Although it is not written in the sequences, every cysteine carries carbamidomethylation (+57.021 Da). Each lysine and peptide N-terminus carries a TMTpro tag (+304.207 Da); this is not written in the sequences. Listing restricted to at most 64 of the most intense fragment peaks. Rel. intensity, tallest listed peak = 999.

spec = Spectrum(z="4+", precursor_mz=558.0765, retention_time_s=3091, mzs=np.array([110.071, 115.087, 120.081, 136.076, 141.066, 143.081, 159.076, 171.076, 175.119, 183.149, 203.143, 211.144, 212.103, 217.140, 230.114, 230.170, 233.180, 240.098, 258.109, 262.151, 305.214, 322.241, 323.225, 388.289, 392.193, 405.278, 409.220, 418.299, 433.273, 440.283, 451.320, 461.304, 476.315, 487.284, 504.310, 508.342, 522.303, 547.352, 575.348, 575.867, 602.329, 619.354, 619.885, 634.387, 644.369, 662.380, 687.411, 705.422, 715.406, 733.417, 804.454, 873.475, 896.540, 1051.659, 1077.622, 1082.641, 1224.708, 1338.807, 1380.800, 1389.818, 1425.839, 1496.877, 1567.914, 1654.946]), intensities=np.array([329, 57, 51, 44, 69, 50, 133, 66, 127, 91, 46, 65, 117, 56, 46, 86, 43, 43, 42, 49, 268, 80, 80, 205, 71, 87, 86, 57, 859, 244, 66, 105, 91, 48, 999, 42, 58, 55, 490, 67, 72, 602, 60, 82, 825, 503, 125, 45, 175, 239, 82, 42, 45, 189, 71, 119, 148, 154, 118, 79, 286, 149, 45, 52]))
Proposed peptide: QAASAASTSVKPIFSR
Reliability: near certain
Modifications: only the fixed ones | Formula: C86[13C]14H167N23[15N]4O29 | Error: -0.2 ppm | Explained intensity: 76% | Bonds covered: 14 of 15 | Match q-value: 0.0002 | From protein: NADH dehydrogenase [ubiquinone] 1 alpha subcomplex subunit 6 (Ndufa6, D4A3V2) | Protein's organism: Rattus norvegicus | Order not shown by the fragments: T8-S9
Annotated peaks:
| m/z | ion |
|---|---|
| 175.119 | y1 |
| 262.151 | y2 |
| 409.220 | y3 |
| 522.303 | y4 |
| 619.354 | y5 |
| 1051.659 | y6 |
| 575.867 | y7 2+ |
| 1338.807 | y9 |
| 1425.839 | y10 |
| 1496.877 | y11 |
| 1567.914 | y12 |
| 1654.946 | y13 |
| 433.273 | b1 |
| 504.310 | b2 |
| 575.348 | b3 |
| 662.380 | b4 |
| 733.417 | b5 |
| 804.454 | b6 |
| 392.193 | y3-NH3 |
| 602.329 | y5-NH3 |
| 487.284 | b2-NH3 |
| 644.369 | b4-H2O |
| 715.406 | b5-H2O |
| 873.475 | b7-H2O |
| 405.278 | a1 |
| 476.315 | a2 |
| 547.352 | a3 |
| 634.387 | a4 |
| 705.422 | a5 |
| 115.087 | int AA-CO |
| 141.066 | int AS-H2O |
| 143.081 | int AA |
| 159.076 | int AS |
| 183.149 | int PI-CO |
| 211.144 | int PI |
| 212.103 | int AAS-H2O |
| 230.114 | int AAS |
| 120.081 | imm(F) |
| 305.214 | cleaved tag |

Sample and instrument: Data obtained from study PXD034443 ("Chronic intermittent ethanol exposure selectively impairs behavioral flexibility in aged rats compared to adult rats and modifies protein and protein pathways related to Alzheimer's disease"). Taxon: Rattus norvegicus. Experimental condition: material: hippocampus; time: young adult (8 weeks old at start); tmt mix: ethanol gavage and water gavage rats; fraction: 14. The peptides come from proteins digested with trypsin. Measurements were performed with Q Exactive HF as the instrument.